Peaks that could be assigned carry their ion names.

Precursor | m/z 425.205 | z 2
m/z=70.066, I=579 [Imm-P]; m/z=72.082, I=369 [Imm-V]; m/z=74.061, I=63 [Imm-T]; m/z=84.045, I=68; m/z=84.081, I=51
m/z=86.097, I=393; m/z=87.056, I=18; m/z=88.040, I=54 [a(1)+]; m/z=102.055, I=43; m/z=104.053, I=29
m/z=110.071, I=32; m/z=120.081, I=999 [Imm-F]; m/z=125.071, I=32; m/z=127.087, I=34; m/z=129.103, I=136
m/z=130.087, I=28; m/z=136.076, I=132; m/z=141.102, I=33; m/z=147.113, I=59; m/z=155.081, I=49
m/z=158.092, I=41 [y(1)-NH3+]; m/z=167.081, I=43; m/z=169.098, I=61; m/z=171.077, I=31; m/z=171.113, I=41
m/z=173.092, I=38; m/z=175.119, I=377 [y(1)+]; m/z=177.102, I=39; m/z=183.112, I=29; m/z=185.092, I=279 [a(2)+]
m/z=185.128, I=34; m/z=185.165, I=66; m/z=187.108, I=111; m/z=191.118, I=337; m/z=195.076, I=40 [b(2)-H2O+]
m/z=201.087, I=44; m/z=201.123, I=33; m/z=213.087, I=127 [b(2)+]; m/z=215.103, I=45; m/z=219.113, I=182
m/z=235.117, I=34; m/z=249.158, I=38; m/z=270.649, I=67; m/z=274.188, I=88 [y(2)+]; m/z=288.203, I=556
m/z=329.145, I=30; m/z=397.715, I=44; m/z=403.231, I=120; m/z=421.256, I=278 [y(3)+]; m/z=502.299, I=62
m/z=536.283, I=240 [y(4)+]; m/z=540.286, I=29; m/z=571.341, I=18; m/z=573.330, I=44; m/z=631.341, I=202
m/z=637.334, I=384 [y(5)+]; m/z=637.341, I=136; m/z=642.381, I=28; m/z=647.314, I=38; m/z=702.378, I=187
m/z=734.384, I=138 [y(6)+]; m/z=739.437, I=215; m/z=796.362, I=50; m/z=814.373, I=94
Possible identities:
1) DPTDFVR	99%
Modifications: none
Cleavages seen: 6 of 6
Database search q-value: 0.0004
Protein match: 26S proteasome regulatory subunit RPN2 (SMACR_08623, A0A8S8ZDR2)
Location: 756-762
Protein's organism: Sordaria macrospora

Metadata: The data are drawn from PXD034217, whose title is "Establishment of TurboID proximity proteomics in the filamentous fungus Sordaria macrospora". Sample species: Sordaria macrospora. Mycelium ground in liquid nitrogen, lysed, SDS-denatured; biotinylated proteins enriched on Strep-Tactin Sepharose, short SDS-PAGE, in-gel trypsin digest, C18 StageTips; nanoLC C18 50 cm, Q Exactive HF, HCD, label-free quantification (MaxQuant). Experimental condition: material: mycelium; medium: Sordaria Westergaard's medium with 50 nM biotin and 40 mg/L arginine; time: 4 days growth; treatment: biotin boost 10 µM, 30 min; extract: biotin affinity purification (Strep-Tactin). Protein digestion was performed with trypsin. Tandem mass spectra were obtained on Q Exactive HF. Fragment peaks have been charge-reduced to 1+ wherever their charge could be determined.